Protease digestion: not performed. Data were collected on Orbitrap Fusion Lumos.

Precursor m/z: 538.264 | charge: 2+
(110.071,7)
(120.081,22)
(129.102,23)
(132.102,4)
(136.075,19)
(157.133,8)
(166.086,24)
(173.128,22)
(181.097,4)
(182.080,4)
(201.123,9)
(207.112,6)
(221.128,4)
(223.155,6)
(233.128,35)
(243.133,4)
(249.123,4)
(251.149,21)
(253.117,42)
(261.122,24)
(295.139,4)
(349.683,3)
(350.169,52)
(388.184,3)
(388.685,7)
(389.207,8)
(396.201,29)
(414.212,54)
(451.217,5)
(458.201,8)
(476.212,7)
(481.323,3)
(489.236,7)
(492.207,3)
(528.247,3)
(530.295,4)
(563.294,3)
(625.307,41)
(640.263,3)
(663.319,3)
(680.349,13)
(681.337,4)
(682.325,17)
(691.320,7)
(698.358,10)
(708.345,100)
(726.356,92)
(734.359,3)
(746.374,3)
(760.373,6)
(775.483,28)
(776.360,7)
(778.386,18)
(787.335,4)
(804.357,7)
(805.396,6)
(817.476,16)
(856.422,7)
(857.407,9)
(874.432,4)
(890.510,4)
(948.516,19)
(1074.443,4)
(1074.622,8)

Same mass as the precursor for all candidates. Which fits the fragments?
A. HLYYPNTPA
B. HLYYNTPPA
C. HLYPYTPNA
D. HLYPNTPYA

HLYPNTPYA, labeled D.

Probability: 99%
Peaks accounted for:
- 110.071: immonium H
- 136.075: immonium Y
- 223.155: a2
- 233.128: int. YP-28
- 251.149: b2
- 253.117: y2
- 261.122: int. YP
- 350.169: y3
- 396.201: b3-18
- 414.212: b3
- 451.217: y4
- 476.212: int. YPNT
- 625.307: b5
- 698.358: a6
- 708.345: b6-18
- 726.356: b6
- 805.396: b7-18